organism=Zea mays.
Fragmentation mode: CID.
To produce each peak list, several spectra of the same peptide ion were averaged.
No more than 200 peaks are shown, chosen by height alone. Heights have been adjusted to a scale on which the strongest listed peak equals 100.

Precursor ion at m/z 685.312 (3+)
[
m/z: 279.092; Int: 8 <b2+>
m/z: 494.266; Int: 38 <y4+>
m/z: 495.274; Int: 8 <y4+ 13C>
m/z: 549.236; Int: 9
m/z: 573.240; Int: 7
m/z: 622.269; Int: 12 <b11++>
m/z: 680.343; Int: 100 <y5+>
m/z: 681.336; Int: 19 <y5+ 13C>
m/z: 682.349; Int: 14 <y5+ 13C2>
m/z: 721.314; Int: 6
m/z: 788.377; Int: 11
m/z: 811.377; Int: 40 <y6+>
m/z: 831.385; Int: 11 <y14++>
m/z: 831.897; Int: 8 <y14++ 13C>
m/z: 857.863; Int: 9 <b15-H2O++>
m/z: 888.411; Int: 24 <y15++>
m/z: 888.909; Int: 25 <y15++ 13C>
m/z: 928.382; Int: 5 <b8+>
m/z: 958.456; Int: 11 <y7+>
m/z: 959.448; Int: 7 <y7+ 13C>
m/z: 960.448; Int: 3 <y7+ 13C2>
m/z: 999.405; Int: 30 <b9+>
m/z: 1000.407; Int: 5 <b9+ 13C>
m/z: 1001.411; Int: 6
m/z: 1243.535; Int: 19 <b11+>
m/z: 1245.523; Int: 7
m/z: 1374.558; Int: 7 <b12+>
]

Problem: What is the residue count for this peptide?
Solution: Number of residues: 17.

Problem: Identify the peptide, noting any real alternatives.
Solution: DYNSPHVDAPFMWTAFR
Confidence: 99%

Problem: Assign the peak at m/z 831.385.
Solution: The peak at m/z 831.385 belongs to y14++, i.e. the last 14 residues (SPHVDAPFMWTAFR), charge 2+.